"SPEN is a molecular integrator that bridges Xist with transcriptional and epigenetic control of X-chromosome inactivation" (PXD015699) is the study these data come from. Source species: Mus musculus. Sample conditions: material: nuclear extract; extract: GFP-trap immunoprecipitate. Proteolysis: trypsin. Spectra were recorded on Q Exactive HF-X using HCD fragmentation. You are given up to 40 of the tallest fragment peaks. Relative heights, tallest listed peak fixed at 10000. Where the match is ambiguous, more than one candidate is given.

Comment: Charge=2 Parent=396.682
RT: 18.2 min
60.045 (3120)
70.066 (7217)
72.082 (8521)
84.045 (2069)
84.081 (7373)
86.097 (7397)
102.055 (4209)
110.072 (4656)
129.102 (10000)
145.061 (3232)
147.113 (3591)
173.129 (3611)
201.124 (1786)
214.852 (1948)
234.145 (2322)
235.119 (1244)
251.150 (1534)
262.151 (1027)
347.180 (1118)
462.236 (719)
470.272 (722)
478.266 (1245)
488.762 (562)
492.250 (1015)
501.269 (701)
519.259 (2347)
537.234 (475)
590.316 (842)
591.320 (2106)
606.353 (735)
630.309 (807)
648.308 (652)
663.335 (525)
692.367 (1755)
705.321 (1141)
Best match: SGEGPMSK (prob. 99%)
Formula: C31H53N9O13S
Calculated mass: 791.3484 Da
Share of listed intensity explained: 52%
Backbone bonds with an ion: 6 of 7
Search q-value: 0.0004
Organism: Mus musculus
Order not fixed by the main ion series: P5-M6
Peaks accounted for:
60.045 a(1)
70.066 immonium P
84.045 immonium E-H2O
84.081 immonium K-NH3
102.055 immonium E
129.102 y(1)-H2O
145.061 b(2)
147.113 y(1)
234.145 y(2)
462.236 y(4)
519.259 y(5)
648.308 y(6)
705.321 y(7)